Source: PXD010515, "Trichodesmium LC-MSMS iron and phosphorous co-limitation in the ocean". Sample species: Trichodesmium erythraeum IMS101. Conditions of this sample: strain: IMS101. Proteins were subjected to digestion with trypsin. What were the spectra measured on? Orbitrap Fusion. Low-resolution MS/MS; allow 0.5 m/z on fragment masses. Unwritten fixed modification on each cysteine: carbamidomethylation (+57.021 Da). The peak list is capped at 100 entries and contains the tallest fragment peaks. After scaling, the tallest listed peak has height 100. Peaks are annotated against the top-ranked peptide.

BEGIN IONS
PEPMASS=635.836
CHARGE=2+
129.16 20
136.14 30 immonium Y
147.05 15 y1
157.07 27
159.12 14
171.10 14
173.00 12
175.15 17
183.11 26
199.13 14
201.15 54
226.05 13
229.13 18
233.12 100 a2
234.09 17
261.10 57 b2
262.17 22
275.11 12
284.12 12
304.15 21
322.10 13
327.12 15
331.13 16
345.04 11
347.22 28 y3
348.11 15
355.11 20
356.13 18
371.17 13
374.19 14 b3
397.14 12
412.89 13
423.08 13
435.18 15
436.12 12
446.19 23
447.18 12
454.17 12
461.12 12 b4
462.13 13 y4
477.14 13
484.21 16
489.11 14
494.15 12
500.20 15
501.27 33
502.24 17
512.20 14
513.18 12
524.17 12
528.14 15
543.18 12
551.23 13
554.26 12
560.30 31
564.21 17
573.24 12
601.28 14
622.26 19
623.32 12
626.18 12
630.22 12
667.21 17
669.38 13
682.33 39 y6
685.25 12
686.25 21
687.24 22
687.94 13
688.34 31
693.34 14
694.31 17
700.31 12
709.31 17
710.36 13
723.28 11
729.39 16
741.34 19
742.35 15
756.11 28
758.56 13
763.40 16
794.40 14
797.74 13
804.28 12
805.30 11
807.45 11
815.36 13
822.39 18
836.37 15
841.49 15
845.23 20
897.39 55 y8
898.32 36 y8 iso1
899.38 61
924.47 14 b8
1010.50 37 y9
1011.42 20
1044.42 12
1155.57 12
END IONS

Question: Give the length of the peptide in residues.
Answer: Length: 11 residues.

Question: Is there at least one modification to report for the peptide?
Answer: The answer is no.

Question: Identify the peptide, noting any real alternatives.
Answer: LFISQGYDSIK
Est. probability: 99%

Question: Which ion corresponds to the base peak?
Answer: m/z 233.12 is assigned as a2, that is, the first 2 residues (LF), charge 1+, minus CO.

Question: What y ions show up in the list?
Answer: y1, y3, y4, y6, y8 and y9.